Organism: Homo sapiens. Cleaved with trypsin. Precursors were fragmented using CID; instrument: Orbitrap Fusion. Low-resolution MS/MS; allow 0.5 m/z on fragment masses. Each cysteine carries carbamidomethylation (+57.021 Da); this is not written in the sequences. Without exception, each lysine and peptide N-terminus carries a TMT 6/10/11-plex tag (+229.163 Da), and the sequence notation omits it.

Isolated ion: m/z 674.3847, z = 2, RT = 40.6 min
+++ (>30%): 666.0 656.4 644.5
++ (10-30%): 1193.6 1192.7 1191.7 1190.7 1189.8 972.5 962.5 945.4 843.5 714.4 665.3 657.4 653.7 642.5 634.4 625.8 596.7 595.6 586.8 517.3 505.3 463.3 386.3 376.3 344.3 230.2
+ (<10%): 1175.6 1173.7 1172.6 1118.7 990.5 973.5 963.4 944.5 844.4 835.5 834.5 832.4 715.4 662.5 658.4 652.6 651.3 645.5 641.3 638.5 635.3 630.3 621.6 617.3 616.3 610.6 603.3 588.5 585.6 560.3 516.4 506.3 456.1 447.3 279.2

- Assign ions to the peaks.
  {"y1": 376.3, "y2": 505.3, "y3": 634.4, "y5": 834.5, "y6": 962.5, "b1": 386.3, "b4": 714.4, "b5": 843.5, "b6": 972.5, "y3-H2O": 616.3, "y6-H2O or a6": 944.5, "precursor-H2O(2+)": 665.3, "y2 M+1": 506.3, "y3 M+1": 635.3, "b4 M+1": 715.4, "y5 M+1": 835.5, "b5 M+1": 844.4, "y6 M+1": 963.4, "b6 M+1": 973.5}

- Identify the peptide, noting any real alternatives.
  RQAEEEK
Confidence: 99%

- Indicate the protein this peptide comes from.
  Ubiquitin carboxyl-terminal hydrolase 5 (USP5, P45974), residues 510 to 516.

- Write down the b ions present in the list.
  b1, b4, b5 and b6.

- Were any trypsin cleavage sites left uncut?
  1 in total, after R1.

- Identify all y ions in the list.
  y1, y2, y3, y5 and y6.